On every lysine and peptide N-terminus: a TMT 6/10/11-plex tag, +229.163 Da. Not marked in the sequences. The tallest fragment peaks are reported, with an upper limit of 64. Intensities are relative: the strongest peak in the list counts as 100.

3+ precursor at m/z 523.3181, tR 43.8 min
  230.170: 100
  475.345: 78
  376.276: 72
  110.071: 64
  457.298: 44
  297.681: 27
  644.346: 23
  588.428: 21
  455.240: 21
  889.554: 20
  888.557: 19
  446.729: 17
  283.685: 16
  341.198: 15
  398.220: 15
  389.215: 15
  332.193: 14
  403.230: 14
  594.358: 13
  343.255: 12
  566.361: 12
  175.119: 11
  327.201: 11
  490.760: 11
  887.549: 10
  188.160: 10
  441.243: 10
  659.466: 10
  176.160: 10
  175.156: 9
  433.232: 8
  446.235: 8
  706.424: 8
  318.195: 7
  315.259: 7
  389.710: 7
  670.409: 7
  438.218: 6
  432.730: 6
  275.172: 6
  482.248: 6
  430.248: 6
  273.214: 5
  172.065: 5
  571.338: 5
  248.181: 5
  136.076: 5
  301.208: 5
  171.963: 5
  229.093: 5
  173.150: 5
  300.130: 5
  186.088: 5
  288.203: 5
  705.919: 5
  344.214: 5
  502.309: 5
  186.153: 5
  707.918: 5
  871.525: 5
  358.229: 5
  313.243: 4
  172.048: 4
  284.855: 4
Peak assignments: {"376.276": "y1", "475.345": "y2", "588.428": "y3", "659.466": "y4", "887.549": "y6", "343.255": "b1", "457.298": "b2", "594.358": "b3", "297.681": "b3^2", "341.198": "b4^2", "398.220": "b5^2", "455.240": "b6^2", "490.760": "b7^2", "332.193": "b4-H2O^2", "389.215": "b5-H2O^2", "389.710": "b5-NH3^2", "446.235": "b6-H2O^2", "446.729": "b6-NH3^2", "482.248": "b7-NH3^2", "315.259": "a1", "566.361": "a3", "186.088": "internal NA", "229.093": "internal NN", "300.130": "internal NNA", "110.071": "imm. H", "230.170": "tag ion"}
Peptide candidates:
1. INHSNNAIVK	secure, 99%
Modifications: only the fixed ones
Formula: C63[13C]8H120N18[15N]2O19
Monoisotopic mass: 1566.9248 Da
Mass error: +4.9 ppm
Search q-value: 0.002
Protein: Splicing regulatory glutamine/lysine-rich protein 1 (SREK1, Q8WXA9)
Protein positions: 137-146
Protein's organism: Homo sapiens

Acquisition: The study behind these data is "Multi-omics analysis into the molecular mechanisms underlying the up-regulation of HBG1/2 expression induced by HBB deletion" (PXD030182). The sample was taken from Homo sapiens. Sample conditions: strain: HUDEP2; material: cells; mixed conditions: wild type and HBB knockout. Enzyme: trypsin. Spectra were recorded on LTQ Orbitrap using HCD fragmentation.